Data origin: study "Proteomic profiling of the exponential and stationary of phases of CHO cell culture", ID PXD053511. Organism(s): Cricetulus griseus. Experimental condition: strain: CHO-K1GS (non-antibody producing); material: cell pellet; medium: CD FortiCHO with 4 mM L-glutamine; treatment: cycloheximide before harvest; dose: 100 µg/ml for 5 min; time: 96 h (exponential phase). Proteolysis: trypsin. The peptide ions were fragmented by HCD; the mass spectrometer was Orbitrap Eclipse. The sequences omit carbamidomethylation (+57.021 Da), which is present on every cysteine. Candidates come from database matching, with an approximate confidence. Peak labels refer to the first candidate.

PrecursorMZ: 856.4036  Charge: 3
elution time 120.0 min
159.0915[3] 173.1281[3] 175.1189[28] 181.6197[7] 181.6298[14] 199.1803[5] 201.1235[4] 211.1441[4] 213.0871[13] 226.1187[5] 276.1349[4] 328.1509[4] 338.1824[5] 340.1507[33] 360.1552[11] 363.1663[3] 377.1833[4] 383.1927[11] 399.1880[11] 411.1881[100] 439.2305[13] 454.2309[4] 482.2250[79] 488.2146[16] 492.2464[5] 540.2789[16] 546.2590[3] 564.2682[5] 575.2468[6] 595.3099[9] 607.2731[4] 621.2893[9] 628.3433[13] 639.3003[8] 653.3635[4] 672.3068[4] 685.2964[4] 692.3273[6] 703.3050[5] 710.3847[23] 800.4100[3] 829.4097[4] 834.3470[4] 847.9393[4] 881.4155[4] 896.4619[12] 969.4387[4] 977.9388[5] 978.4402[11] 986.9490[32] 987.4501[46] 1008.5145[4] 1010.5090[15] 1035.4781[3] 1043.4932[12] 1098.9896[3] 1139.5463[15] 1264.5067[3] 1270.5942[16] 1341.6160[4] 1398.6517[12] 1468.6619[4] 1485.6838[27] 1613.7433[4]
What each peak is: 175.1189 = y1, 338.1824 = y2, 439.2305 = y3, 540.2789 = y4, 653.3635 = y5, 710.3847 = y6, 896.4619 = y7, 1010.5090 = y8, 1139.5463 = y9, 1270.5942 = y10, 1398.6517 = y12, 1485.6838 = y13, 1613.7433 = y14, 986.9490 = y17²⁺, 1043.4932 = y18²⁺, 340.1507 = b3, 411.1881 = b4, 482.2250 = b5, 595.3099 = b6, 1468.6619 = y13-NH3, 977.9388 = y17-H2O²⁺, 978.4402 = y17-NH3²⁺, 383.1927 = a4, 454.2309 = a5, 211.1441 = internal IP, 213.0871 = internal PD, 276.1349 = internal FQ, 360.1552 = internal PDF, 363.1663 = internal FQS, 488.2146 = internal PDFQ, 575.2468 = internal PDFQS, 159.0915 = imm. W, 987.4501 = y17²⁺+i
Proposed sequence: (-17.03)-QDLAAIPDFQSGAMENWGLTTYR (prob. 99%)
Modified residues: cyclisation to pyroglutamate on the N-terminus
Mass error: +3.6 ppm
Cleavages seen: 17 of 22
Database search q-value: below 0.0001
Protein match: Aminopeptidase (Erap1, A0A9J7FHF3)
Residues: 307-329
Measured neutral mass: 2566.189 Da